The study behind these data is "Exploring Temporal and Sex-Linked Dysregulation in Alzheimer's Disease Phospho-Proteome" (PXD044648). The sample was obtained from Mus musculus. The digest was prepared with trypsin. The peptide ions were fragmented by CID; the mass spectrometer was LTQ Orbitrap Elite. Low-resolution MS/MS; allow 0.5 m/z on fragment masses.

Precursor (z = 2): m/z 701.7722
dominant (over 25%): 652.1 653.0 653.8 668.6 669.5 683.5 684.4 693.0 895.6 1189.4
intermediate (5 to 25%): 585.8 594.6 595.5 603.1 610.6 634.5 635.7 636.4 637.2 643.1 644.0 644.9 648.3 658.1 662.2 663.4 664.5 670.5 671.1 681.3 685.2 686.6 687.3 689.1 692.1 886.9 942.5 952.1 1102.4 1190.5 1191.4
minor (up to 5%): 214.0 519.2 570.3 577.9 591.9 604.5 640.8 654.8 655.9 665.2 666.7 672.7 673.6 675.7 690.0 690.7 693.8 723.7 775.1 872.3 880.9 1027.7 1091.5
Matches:
* NVSTES(+79.97)GENEEK - 0.80
* NVST(+79.97)ESGENEEK - 0.15
Localization is not certain.
Protein match: C-Jun-amino-terminal kinase-interacting protein 4 (Spag9, Q58A65) | Residues: 327-338 | Species: Mus musculus | Neutral mass: 1401.530 Da
Assignments, assuming the first: 214.0 = b(2), 519.2 = y(4), 648.3 = y(5), 653.0 = p-H3PO4 2+, 681.3 = b(6)-NH3, 687.3 = y(6)-H2O, 693.0 = p-H2O 2+, 872.3 = y(7), 1091.5 = y(10)-H3PO4, 1102.4 = y(9), 1189.4 = y(10)